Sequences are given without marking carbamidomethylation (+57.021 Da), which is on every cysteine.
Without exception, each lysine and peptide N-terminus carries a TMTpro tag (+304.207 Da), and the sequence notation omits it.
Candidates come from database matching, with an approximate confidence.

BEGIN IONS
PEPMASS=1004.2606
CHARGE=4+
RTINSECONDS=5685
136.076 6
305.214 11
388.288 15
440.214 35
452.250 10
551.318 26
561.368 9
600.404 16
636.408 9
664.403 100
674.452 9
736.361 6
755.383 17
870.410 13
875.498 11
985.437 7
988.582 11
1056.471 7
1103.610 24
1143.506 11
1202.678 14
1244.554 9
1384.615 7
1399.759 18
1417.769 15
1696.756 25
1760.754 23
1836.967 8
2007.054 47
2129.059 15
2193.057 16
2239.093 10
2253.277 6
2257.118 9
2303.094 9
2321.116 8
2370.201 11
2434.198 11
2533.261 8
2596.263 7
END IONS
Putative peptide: M[+15.9949]VIPGGIDVNTYLQKPSQGM[+15.9949]TSADDFFQGTR [0.99]
Mods: oxidation on M1 and oxidation on M20
Elemental formula: C163[13C]14H279N41[15N]4O56S2
Error: -0.7 ppm
Matched intensity: 84%
Cleavages seen: 18 of 30
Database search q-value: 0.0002
Protein: Dihydropyrimidinase-related protein 1 (Crmp1, Q62950)
Precursor neutral mass: 4013.013 Da
Ion assignments:
136.076,imm. Y
305.214,intact tag
440.214,internal PGGID
452.250,b1
551.318,b2
561.368,internal QK
600.404,b3-CH4SO
636.408,a3
664.403,b3
674.452,internal LQK
755.383,y6
870.410,y7
875.498,b6
985.437,y8
988.582,b7
1056.471,y9
1103.610,b8
1143.506,y10
1202.678,b9
1244.554,y11
1384.615,y13-CH4SO
1399.759,b11-H2O
1417.769,b11
1696.756,y16-CH4SO
1760.754,y16
2129.059,y17-CH4SO
2193.057,y17
2257.118,y18-CH4SO
2303.094,y18-H2O
2321.116,y18
2370.201,y19-CH4SO
2434.198,y19
2533.261,y20-CH4SO

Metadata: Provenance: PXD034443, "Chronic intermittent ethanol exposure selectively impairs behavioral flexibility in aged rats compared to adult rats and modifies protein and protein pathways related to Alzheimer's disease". The sample was taken from Rattus norvegicus. Experimental condition: material: hippocampus; time: young adult (8 weeks old at start); tmt mix: ethanol gavage and water gavage rats; fraction: 9. Digestion was done with trypsin. For these measurements the instrument was Q Exactive HF.